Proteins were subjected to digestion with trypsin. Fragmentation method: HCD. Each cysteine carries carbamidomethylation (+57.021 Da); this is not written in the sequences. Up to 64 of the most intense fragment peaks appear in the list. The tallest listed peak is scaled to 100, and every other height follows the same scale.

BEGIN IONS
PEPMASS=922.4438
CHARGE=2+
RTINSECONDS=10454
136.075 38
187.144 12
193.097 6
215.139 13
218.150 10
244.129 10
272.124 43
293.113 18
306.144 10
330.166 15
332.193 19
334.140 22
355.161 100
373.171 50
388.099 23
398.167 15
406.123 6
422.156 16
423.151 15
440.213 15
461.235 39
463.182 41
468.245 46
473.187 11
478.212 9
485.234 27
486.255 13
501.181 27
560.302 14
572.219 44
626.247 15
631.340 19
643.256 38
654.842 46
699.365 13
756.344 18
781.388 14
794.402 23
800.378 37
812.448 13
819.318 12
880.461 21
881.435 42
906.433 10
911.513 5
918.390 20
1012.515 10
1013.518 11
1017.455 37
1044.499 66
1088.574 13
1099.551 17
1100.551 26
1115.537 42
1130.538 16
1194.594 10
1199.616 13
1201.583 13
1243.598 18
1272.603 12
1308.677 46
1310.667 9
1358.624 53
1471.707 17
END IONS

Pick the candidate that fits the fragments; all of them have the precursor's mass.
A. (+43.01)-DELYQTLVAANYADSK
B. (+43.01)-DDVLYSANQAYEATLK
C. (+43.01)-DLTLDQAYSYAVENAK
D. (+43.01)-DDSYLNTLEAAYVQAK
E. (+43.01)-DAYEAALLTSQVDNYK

Answer: C ((+43.01)-DLTLDQAYSYAVENAK). Matched b and y ions: 1 for A, 0 for B, 16 for C, 1 for D and 0 for E.

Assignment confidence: 0.90
Assigned peaks:
ion	m/z
imm. Y	136.075
internal LT-CO	187.144
internal LT	215.139
y2	218.150
a2	244.129
b2	272.124
internal TLD	330.166
y3	332.193
b3-H2O	355.161
b3	373.171
y4	461.235
b4-H2O	468.245
b4	486.255
y5	560.302
y6	631.340
y7	794.402
b7	800.378
y8	881.435
y9	1044.499
y10	1115.537
y11	1243.598
y12	1358.624
y13	1471.707